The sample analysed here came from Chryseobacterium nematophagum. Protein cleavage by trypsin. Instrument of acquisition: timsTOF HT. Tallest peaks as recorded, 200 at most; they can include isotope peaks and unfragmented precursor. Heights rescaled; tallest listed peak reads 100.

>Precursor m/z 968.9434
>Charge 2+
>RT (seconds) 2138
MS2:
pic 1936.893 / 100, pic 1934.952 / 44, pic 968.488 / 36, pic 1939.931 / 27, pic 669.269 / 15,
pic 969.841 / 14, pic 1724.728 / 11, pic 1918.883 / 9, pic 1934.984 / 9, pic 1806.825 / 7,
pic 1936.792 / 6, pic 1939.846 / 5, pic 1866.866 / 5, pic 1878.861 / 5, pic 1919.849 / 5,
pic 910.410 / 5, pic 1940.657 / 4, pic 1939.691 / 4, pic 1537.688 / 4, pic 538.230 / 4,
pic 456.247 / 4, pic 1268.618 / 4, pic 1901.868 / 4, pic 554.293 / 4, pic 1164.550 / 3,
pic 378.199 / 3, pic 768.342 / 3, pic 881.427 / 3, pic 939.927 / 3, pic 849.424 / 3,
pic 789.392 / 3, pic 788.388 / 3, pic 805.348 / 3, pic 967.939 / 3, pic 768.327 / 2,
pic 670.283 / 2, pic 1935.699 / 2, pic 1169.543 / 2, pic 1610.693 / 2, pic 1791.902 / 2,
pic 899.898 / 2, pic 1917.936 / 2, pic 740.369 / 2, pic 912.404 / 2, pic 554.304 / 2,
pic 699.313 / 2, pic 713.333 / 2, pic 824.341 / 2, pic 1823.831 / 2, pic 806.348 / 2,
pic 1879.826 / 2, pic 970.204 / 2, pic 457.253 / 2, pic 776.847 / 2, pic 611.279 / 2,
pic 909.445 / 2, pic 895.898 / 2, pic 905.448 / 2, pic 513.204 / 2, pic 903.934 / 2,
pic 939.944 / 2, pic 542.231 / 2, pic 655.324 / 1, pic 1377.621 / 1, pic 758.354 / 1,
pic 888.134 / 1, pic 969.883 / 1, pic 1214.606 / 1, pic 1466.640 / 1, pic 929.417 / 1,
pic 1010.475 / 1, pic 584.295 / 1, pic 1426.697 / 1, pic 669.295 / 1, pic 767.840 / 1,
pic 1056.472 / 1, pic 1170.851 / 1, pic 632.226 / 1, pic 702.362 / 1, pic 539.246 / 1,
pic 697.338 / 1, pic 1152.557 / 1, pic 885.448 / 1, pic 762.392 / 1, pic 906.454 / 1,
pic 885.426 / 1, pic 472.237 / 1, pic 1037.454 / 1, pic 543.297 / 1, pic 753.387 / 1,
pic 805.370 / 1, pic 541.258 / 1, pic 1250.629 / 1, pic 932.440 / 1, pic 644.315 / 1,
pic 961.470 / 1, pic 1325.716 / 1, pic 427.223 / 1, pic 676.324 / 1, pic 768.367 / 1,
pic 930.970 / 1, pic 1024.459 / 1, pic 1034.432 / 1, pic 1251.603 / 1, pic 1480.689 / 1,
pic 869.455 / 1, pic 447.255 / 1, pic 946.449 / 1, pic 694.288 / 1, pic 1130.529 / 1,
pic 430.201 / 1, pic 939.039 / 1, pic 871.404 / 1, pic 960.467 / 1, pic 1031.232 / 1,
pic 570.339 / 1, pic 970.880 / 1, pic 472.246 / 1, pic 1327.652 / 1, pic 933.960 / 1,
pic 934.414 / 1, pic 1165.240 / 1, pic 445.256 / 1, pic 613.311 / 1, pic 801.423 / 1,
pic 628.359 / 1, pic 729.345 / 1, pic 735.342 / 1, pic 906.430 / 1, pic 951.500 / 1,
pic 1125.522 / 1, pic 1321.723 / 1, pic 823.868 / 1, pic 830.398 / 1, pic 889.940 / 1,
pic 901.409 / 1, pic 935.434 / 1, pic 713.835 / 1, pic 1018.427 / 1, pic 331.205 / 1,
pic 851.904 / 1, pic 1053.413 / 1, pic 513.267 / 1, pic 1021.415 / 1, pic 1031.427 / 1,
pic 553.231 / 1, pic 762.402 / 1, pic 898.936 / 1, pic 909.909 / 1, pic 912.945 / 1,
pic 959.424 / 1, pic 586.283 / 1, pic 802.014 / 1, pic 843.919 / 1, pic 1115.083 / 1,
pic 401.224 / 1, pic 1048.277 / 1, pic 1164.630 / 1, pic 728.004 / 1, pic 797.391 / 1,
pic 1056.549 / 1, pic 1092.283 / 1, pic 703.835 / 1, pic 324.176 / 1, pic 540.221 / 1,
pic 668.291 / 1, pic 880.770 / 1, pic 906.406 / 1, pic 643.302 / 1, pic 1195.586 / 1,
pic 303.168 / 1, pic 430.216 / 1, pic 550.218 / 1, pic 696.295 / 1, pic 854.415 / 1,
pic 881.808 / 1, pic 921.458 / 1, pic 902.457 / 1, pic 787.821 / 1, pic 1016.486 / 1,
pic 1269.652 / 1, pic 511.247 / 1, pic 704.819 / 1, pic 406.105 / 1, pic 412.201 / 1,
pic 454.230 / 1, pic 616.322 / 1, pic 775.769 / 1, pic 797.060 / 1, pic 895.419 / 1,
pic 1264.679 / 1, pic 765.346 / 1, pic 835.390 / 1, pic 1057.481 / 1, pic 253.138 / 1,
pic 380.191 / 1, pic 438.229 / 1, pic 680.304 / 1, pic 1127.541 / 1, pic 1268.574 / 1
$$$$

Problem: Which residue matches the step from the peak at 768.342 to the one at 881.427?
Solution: Delta = 113.085; match: leucine or isoleucine (L/I) (residue mass 113.084).

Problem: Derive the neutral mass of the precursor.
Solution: 1935.872 Da, obtained as 2 × (m/z − 1.00728).

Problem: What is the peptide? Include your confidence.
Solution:
  IVDGSGGGGGGNQLVMC[+57.0215]GSSK: 99%

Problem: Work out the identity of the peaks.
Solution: 303.168 y3-18, 378.199 y4, 454.230 b5-18, 472.237 b5, 511.247 b6-18, 538.230 y5, 586.283 b7, 643.302 b8, 669.269 y6, 696.295 y15-17^2+, 704.819 y15^2+, 767.840 y17-18^2+, 768.327 y17-17^2+, 768.342 y7, 776.847 y17^2+, 805.348 y18^2+, 881.427 y8, 910.410 b12-18, 912.404 y20^2+, 1056.472 b13, 1057.481 b13 iso1, 1169.543 b14, 1250.629 b15-18, 1251.603 b15-17, 1268.618 b15, 1724.728 y19, 1823.831 y20, 1936.893 prec

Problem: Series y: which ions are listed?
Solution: y4, y5, y6, y7, y8, y15, y17, y18, y19 and y20.